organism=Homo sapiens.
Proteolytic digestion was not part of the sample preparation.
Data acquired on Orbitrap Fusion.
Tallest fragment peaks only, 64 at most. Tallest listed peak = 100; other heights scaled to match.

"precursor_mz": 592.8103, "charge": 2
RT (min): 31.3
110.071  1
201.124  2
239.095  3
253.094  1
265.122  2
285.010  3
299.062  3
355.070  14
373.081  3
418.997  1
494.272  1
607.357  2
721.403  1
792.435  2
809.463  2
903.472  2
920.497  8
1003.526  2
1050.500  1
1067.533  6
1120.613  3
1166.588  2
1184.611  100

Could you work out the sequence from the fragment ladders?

The precursor m/z of 592.8103 at charge 2+ translates to a neutral mass of 1183.606 Da.

We read the b series from the N-terminus, starting from a proton (1.007):
b(n) 494.272: +493.265 = an unassigned stretch
b(n) 607.357: +113.085 = L/I
b(n) 721.403: +114.046 = N
b(n) 792.435: +71.032 = A
b(n) 920.497: +128.062 = Q
b(n) 1067.533: +147.036 = M(+15.99)
Remainder from the last b ion to MH+ minus water: 99.07 = V

Putting the steps together: [493.265 Da]LNAQM[+15.9949]V. This is not a full sequence. I and L are not distinguished.

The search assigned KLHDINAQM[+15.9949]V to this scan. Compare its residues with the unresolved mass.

Gap 493.265 -> KLHD (493.265)
The peptide's calculated mass is 1183.602 Da.

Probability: 0.99
Ions assigned: 110.071 = imm(H), 201.124 = y2-CH4SO, 265.122 = y2, 494.272 = b4, 607.357 = b5, 721.403 = b6, 792.435 = b7, 903.472 = b8-NH3, 920.497 = b8, 1050.500 = b9-NH3, 1067.533 = b9, 1184.611 = p